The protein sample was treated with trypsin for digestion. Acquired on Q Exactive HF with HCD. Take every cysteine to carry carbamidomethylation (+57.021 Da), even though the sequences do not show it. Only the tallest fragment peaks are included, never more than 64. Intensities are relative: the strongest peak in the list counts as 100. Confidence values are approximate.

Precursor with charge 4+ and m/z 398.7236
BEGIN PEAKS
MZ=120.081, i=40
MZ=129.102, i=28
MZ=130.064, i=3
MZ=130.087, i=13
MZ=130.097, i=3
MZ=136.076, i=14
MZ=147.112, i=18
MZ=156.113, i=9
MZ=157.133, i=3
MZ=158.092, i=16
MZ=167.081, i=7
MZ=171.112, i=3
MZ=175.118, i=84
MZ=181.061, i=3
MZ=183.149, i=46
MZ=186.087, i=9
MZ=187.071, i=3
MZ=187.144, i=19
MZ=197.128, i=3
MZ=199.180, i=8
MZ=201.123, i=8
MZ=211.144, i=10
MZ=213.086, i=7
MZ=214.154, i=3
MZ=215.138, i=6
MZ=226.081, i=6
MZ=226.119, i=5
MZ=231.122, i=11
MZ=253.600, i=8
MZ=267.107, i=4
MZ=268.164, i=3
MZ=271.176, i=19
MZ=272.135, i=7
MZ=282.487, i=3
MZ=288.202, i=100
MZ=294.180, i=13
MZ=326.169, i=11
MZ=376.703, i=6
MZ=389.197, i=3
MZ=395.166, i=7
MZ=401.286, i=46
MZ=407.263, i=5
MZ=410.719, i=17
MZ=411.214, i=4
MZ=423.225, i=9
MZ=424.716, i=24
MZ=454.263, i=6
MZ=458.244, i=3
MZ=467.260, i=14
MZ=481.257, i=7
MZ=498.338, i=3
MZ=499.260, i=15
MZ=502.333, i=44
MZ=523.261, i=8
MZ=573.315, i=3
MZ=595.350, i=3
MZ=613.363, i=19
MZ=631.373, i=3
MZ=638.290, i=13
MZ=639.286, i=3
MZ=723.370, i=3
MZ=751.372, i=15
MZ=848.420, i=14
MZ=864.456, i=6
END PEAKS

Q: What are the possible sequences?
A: PLDKHEGALETLLR
Confidence: 0.99

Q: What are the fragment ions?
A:
- y2, 288.202
- y1, 175.118
- a2, 183.149
- y3, 401.286
- y4, 502.333
- b8++, 424.716
- TL-CO internal, 187.144
- y2-NH3, 271.176
- y5-H2O, 613.363
- y1-NH3, 158.092
- b8, 848.420
- b3, 326.169
- b2, 211.144
- b9++, 481.257
- HEGA internal, 395.166
- TL internal, 215.138
- b4, 454.263
- HE internal, 267.107
- y5, 631.373
- b7++, 389.197
- TL-H2O internal, 197.128
- b5-H2O, 573.315
- EG internal, 187.071

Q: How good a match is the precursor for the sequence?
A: m/z (calc) = 398.7255; error = -4.8 ppm.